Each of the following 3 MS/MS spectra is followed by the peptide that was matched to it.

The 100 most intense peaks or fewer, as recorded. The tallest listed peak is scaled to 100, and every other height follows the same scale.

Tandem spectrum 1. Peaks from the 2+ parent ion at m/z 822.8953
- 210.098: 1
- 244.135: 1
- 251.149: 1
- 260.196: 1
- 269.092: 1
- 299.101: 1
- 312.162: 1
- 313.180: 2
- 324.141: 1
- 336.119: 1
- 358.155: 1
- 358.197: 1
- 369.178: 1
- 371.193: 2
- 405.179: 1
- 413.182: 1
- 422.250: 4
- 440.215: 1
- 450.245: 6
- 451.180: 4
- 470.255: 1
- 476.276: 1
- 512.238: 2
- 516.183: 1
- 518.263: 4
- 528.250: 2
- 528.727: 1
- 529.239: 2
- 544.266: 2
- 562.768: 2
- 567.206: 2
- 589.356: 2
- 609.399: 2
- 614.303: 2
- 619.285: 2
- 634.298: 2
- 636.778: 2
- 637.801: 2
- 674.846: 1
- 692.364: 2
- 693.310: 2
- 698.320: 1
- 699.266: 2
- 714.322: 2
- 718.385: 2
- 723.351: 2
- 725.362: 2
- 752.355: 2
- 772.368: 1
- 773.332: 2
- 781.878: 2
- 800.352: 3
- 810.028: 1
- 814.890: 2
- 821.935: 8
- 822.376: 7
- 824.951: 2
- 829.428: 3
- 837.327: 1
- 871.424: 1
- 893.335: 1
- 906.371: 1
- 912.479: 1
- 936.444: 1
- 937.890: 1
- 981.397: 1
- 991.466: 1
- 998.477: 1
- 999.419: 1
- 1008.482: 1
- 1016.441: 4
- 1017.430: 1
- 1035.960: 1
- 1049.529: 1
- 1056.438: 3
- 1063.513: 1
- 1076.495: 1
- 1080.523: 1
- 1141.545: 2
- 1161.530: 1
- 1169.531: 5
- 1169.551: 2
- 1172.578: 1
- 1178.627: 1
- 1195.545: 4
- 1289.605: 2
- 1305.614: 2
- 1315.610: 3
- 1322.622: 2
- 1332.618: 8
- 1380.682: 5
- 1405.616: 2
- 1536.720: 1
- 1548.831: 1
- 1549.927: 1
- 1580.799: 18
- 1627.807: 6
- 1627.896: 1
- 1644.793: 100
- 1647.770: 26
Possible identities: {"AQLHDTNM[Oxidation]ELTDLK": 0.90}
Modifications: oxidation on M8
Theoretical neutral mass: 1643.7825 Da
Mass error: -3.9 ppm
Explained intensity: 44%
Protein match: Protein phosphatase 1 regulatory subunit 12A (PPP1R12A, O14974)
Taxon: Homo sapiens
Ion assignments:
y2: 260.196
y3-NH3: 358.197
a4: 422.250
b4: 450.245
y4: 476.276
b9²⁺: 528.727
y5: 589.356
b12²⁺: 693.310
y6: 718.385
y12²⁺: 723.351
b9: 1056.438
y9-NH3: 1063.513
y9: 1080.523
b10: 1169.531
y10: 1195.545
y11-NH3: 1315.610
y11: 1332.618
prec: 1644.793

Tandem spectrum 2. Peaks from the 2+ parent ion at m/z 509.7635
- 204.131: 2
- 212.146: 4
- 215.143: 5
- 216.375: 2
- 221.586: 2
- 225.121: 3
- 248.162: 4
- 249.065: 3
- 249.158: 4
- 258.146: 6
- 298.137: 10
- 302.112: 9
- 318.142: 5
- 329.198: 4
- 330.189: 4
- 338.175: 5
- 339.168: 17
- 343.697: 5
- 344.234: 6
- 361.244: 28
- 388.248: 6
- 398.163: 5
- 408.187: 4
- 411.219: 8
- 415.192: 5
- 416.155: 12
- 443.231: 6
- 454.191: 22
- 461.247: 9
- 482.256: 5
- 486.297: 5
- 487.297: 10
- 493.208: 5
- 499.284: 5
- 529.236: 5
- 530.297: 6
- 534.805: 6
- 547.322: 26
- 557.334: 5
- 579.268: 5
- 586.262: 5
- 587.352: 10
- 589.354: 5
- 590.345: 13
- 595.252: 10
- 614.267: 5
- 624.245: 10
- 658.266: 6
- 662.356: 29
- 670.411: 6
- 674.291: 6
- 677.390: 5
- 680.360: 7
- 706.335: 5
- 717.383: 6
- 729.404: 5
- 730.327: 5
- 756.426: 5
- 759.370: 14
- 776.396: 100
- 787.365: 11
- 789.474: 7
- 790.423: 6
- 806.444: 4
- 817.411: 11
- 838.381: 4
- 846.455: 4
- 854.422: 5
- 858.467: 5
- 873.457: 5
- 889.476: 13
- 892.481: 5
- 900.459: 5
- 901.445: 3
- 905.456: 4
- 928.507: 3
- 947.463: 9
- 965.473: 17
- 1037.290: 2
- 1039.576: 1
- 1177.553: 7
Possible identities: {"ELNDWLTK": 0.99}
Modifications: none
Theoretical neutral mass: 1017.5131 Da
Mass error: -0.7 ppm
Explained intensity: 41%
Protein match: Dystrophin (DMD, P11532)
Taxon: Homo sapiens
Ion assignments:
a2: 215.143
b2-H2O: 225.121
y2: 248.162
b3-H2O: 339.168
y3: 361.244
int. NDW: 416.155
b4-H2O: 454.191
y4-NH3: 530.297
y4: 547.322
y5: 662.356
y6-NH3: 759.370
y6: 776.396
y7: 889.476

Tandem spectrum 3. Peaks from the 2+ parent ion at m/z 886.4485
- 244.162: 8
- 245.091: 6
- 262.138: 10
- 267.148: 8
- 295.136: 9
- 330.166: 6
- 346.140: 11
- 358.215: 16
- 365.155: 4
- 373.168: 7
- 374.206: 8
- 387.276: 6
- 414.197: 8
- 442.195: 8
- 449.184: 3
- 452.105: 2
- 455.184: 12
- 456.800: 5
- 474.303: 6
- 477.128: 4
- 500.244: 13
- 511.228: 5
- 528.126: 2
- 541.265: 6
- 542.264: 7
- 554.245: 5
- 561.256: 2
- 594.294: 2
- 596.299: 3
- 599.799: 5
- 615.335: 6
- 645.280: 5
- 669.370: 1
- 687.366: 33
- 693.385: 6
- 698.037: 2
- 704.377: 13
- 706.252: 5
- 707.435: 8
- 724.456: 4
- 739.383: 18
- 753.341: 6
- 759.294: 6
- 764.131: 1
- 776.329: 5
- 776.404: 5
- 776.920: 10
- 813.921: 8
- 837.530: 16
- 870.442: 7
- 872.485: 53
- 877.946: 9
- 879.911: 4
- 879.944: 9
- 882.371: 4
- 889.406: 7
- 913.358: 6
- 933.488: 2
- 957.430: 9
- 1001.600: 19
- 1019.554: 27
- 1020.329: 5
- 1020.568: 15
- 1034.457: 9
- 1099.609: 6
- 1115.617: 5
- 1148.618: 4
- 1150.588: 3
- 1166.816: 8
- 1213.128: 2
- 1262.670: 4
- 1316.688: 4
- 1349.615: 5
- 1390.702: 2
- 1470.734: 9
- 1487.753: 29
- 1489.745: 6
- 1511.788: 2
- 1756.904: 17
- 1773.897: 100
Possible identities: {"FFSELEFGKPTNLDK": 0.99}
Modifications: none
Theoretical neutral mass: 1770.8829 Da
Mass error: -0.2 ppm
Explained intensity: 25%
Protein match: Isoform 12 of Sorbin and SH3 domain-containing protein 1 (SORBS1, Q9BX66-12)
Taxon: Homo sapiens
Ion assignments:
y2: 262.138
a2: 267.148
int. SEL: 330.166
b4: 511.228
y6: 687.366
y13²⁺: 739.383
b6: 753.341
y8: 872.485
prec-NH3²⁺: 877.946
b8: 957.430
y9: 1019.554
y12: 1390.702

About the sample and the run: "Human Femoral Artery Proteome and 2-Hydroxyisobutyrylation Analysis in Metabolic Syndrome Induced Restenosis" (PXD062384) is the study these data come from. Sample organism: Homo sapiens. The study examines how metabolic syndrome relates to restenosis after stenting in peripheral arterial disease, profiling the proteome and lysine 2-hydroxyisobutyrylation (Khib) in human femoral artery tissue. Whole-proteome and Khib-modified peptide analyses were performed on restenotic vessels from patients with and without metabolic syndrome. The protease here was trypsin. Mass spectrometer used: timsTOF Pro. Peaks come from MaxQuant's processed lists, in which most multiply charged fragments are given as 1+.